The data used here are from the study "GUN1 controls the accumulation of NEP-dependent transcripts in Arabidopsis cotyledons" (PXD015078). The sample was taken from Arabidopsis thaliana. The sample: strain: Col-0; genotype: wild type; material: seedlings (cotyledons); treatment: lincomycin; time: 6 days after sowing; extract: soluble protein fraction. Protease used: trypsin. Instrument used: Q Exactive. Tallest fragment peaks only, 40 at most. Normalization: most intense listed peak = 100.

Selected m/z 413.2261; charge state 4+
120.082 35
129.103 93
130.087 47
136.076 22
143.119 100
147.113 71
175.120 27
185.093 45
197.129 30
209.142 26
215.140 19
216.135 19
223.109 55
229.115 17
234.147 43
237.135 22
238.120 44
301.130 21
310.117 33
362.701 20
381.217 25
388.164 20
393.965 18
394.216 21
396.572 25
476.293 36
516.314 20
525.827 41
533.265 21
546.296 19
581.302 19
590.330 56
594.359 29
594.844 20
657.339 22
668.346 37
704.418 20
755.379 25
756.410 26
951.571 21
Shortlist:
1) DPSYHVTLRPHISK [90%]
PTMs: none; Elemental formula: C74H116N22O21
Peak assignments: 147.113 y1 +K, 234.147 y2 +S, 951.571 y8, 476.293 y8 2+, 525.827 y9 2+ +V, 594.359 y10 2+ +H, 396.572 y10 3+, 129.103 y1-H2O, 130.087 y1-NH3, 216.135 y2-H2O, 185.093 a2, 388.164 internal SYH, 136.076 immonium Y